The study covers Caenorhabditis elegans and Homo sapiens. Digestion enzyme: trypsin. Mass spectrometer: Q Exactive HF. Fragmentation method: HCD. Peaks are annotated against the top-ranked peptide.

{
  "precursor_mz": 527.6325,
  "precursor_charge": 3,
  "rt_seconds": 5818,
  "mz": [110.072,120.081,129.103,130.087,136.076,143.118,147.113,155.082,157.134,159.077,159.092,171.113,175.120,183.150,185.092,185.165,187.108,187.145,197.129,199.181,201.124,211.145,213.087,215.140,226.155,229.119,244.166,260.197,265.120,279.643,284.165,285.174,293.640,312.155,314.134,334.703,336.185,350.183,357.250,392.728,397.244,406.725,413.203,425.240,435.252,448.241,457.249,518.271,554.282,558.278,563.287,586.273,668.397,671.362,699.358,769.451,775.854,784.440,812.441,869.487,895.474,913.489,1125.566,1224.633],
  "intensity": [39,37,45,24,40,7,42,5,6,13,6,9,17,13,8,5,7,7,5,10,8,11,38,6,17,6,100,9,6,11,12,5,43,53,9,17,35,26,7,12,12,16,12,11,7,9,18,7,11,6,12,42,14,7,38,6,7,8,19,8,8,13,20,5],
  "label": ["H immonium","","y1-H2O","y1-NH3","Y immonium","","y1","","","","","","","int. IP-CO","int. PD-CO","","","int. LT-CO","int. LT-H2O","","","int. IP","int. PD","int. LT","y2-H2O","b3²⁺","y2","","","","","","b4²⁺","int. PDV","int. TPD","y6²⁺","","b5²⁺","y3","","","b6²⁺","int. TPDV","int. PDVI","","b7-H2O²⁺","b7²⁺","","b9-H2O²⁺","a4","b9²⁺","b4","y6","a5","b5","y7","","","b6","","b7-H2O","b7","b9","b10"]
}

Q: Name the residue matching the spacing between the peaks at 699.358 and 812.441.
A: Observed difference: 113.083. Matching residue: leucine or isoleucine (L/I). Residue mass: 113.084.

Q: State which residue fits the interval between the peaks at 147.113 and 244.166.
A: For a gap of 97.053, the match is proline (P), with residue mass 97.053.

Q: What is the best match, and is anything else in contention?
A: HRYEILTPDVIPK - high

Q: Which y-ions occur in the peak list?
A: y1, y2, y3, y6 and y7.